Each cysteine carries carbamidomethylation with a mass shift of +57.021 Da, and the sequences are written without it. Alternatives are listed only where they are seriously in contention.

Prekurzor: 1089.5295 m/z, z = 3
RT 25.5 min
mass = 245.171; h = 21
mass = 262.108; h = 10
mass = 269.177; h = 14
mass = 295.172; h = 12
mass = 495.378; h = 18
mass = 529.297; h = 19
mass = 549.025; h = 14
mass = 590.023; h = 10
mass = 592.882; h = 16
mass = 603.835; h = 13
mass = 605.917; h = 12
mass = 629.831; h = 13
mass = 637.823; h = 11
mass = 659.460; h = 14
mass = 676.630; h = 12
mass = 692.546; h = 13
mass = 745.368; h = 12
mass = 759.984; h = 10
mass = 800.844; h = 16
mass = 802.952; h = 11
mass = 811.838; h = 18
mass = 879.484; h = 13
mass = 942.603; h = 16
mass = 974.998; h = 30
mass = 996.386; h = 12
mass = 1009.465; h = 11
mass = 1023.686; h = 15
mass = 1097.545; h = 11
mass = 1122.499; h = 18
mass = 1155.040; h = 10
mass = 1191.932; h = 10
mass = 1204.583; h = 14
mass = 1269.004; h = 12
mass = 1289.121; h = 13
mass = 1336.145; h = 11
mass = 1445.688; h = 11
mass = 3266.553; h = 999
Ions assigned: 529.297 [y5] | 745.368 [y7] | 974.998 [b19²⁺] | 3266.553 [precursor]
Match: APNLSNVISKPEPSTVAQDDEDVDDTGVEPK 60%
Precursor neutral mass: 3265.567 Da

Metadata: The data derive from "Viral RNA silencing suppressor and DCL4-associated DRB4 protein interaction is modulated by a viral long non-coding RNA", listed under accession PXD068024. Sample from Nicotiana benthamiana. Agroinfiltrated leaves; biotin 200 µM for 6 h; RIPA lysis, desalting, streptavidin bead enrichment, on-bead trypsin digestion; nanoElute 2 with timsTOF Pro 2, DDA. Anti-Flag immunoprecipitation runs on Q Exactive Plus. Sample conditions: material: leaf; treatment: TurboID-EYFP-p14 (bait); extract: streptavidin enrichment of biotinylated proteins; dose: 200 µM biotin; time: 40 h post-infiltration plus 6 h biotin; method: timsTOF Pro 2, DDA. Digestion: trypsin.